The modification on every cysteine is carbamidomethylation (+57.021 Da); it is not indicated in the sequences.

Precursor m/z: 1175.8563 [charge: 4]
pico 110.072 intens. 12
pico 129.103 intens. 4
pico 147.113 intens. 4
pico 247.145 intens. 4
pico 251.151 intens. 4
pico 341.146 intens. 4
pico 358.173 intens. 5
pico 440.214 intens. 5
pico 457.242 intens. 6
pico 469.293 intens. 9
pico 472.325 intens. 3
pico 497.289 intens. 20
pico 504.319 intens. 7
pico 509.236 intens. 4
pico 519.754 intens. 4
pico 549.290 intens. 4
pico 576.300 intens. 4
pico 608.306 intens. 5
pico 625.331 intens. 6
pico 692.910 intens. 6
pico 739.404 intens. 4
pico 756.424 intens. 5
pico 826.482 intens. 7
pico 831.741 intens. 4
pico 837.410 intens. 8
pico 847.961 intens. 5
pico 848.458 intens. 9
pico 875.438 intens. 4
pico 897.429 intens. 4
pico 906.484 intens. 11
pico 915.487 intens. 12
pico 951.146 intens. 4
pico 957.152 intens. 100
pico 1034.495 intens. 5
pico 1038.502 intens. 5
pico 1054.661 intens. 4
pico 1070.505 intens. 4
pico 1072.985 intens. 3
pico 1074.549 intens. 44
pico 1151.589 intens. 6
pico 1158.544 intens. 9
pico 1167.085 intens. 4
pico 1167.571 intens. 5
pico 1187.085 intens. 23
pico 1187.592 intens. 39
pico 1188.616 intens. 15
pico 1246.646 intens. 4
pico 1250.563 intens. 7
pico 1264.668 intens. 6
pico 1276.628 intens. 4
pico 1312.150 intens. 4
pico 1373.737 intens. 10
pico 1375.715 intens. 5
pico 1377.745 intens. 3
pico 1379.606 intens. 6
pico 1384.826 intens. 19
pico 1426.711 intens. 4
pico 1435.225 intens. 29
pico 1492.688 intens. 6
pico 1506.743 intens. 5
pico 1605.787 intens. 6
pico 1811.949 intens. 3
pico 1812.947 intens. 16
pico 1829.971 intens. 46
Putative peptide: (+42.01)-VFNQVAFPLQYTPRKFVIHPESNNLIIIETDHNAYTEATK
Estimated probability: 85%
Other possibilities: another sequence or form (prob. 15%)
Molecular formula: C216H327N55O63
Theoretical neutral mass: 4699.4075 Da
Backbone bonds with an ion: 12 of 39
Source protein: Splicing factor 3B subunit 3 (SF3B3, Q15393)
Taxon: Homo sapiens
Stretches of unproven order: V1-V17, P20-N24, T30-D31, N33-Y35, T36-T39
Assignments: 110.072 immonium H; 129.103 y1-H2O; 147.113 y1; 440.214 y8-H2O 2+; 497.289 int(FVIH); 509.236 y9-NH3 2+; 549.290 y5; 837.410 y22 3+; 897.429 y8; 957.152 b24 3+; 1034.495 y9; 1187.085 y21 2+; 1187.592 y21 2+ isotope; 1250.563 y11; 1312.150 y23 2+; 1379.606 y12; 1426.711 b24-NH3 2+; 1435.225 b24 2+; 1492.688 y13; 1605.787 y14; 1812.947 y31-H2O 2+

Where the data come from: Sample source (organism): Homo sapiens. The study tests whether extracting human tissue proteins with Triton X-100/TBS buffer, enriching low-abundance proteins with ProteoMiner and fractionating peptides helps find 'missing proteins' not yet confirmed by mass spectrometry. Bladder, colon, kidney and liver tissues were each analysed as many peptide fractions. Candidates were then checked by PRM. Conditions of this sample: material: bladder tissue; method: LC-MS/MS, Q Exactive HF. Note that fragmentation was by HCD.